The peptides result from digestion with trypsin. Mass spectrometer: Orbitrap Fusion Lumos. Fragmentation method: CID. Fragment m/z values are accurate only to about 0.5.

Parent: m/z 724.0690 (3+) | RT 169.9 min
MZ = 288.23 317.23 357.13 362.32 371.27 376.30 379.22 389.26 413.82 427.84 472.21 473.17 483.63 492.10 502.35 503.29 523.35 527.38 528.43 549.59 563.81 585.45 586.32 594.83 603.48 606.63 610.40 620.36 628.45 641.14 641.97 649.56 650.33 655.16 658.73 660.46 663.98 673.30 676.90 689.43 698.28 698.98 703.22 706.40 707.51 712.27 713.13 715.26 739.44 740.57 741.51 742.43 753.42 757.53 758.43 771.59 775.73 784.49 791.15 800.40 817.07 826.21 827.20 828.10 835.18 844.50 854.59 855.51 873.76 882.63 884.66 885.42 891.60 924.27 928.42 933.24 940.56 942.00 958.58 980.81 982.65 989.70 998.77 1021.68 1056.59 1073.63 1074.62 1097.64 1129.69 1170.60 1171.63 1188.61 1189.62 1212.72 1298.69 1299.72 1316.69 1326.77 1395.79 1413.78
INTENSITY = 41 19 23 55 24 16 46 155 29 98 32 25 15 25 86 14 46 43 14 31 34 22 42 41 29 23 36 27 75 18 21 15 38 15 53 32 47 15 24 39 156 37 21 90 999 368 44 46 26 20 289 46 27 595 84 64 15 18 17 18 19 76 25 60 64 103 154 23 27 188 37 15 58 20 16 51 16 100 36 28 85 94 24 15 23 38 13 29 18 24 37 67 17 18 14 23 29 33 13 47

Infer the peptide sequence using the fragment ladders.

The neutral mass of the precursor (m/z 724.0690, 3+) is 2169.185 Da.

In the y series, reading runs from the C-terminus and begins at water plus a proton (19.018):
y2 288.23: +269.21 = maybe L/I + R; order not shown
y3 389.26: +101.03 = T
y4 502.35: +113.09 = L/I
y5 603.48: +101.13 = T
y6 660.46: +56.98 = G
y7 757.53: +97.07 = P
y8 844.50: +86.97 = S
y9 958.58: +114.08 = N
y10 1073.63: +115.05 = D
y11 1188.61: +114.98 = D
y12 1316.69: +128.08 = Q
Last y -> MH+ (whole peptide): 853.50 = a gap (residues unknown)

b series from the N-terminal end, starting value H+ (1.007):
b1 317.23: +316.22 = S with the terminal +229.16
b3 527.38: +210.15 = maybe L/I + P; order not shown
b4 628.45: +101.07 = T
b5 741.51: +113.06 = L/I
b6 854.59: +113.08 = L/I
b7 982.65: +128.06 = Q
b8 1097.64: +114.99 = D
b9 1212.72: +115.08 = D
b10 1326.77: +114.05 = N
b11 1413.78: +87.01 = S

Putting the steps together: [TMT6plex]-S{210.15}TLLQDDNSPGTLT{269.21}. This is not a full sequence. L is written for L/I.

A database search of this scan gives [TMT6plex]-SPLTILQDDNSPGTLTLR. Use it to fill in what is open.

210.15 Da is PL, whose residues add up to 210.137.
269.21 Da is LR, whose residues add up to 269.185.
Peptide mass: 2169.184 Da (calculated).

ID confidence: 0.99
Peak assignments:
ion	m/z
y2	288.23
y3	389.26
y4	502.35
y5	603.48
y6	660.46
y7	757.53
y7^2+	379.22
y8	844.50
y9	958.58
y10	1073.63
y11	1188.61
y11^2+	594.83
y12	1316.69
b1	317.23
b3	527.38
b4	628.45
b5	741.51
b6	854.59
b6^2+	427.84
b7	982.65
b8	1097.64
b9	1212.72
b10	1326.77
b10^2+	663.98
b11	1413.78
b11^2+	707.51
b15^2+	891.60
b16^2+	942.00
y5-H2O	585.45
y7-H2O	739.44
y10-NH3	1056.59
y11-H2O	1170.60
y11-NH3	1171.63
y13-H2O^2+	706.40
b4-H2O	610.40
b11-H2O^2+	698.28
b15-H2O^2+	882.63
b17-H2O^2+	989.70
y4 iso1	503.29
b3 iso1	528.43
b5 iso1	742.43
y7 iso1	758.43
b6 iso1	855.51
y10 iso1	1074.62
y11 iso1	1189.62